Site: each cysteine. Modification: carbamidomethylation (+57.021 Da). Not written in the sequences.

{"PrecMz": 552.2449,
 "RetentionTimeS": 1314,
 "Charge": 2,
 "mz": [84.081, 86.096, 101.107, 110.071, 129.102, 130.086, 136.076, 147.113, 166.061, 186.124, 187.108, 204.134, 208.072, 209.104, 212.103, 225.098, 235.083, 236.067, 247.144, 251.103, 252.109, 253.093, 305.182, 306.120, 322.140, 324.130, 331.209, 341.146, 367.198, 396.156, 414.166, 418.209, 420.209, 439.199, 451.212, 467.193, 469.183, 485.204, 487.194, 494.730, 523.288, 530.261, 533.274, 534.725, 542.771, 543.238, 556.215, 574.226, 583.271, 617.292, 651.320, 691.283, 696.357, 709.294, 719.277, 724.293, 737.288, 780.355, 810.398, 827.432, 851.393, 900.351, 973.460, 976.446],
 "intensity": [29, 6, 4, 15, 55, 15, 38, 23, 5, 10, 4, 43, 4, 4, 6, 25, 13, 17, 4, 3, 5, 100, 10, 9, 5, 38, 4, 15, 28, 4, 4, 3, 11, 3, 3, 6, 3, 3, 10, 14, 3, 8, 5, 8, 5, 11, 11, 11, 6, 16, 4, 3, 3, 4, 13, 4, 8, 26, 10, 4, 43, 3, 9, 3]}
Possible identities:
* DHAYSYYGK - 99%
PTMs: none
Chemical formula: C51H66N12O16
Calculated mass: 1102.4720 Da
Cleavages seen: 8 of 8
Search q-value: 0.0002
Neutral mass: 1102.475 Da
Peptide ends: one end was not made by the enzyme
Explained peaks:
m/z 84.081: imm. K-NH3
m/z 101.107: imm. K
m/z 110.071: imm. H
m/z 129.102: y1-H2O
m/z 130.086: y1-NH3
m/z 136.076: imm. Y
m/z 147.113: y1
m/z 186.124: y2-H2O
m/z 187.108: y2-NH3
m/z 204.134: y2
m/z 209.104: int(HA)
m/z 225.098: a2
m/z 235.083: b2-H2O
m/z 251.103: int(YS)
m/z 253.093: b2
m/z 306.120: b3-H2O
m/z 322.140: int(AYS)
m/z 324.130: b3
m/z 367.198: y3
m/z 396.156: int(YSY-H2O)
m/z 414.166: int(YSY)
m/z 469.183: b4-H2O
m/z 485.204: int(AYSY)
m/z 487.194: b4
m/z 494.730: y8(2+)
m/z 530.261: y4
m/z 543.238: prec-H2O(2+)
m/z 556.215: b5-H2O
m/z 574.226: b5
m/z 617.292: y5
m/z 709.294: a6
m/z 719.277: b6-H2O
m/z 737.288: b6
m/z 780.355: y6
m/z 851.393: y7
m/z 900.351: b7

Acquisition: The analysed material came from Prevotella intermedia ATCC 25611 = DSM 20706. Conditions of this sample: strain: ATCC 25611. Proteolysis: trypsin. Note that the instrument was Orbitrap Fusion Lumos.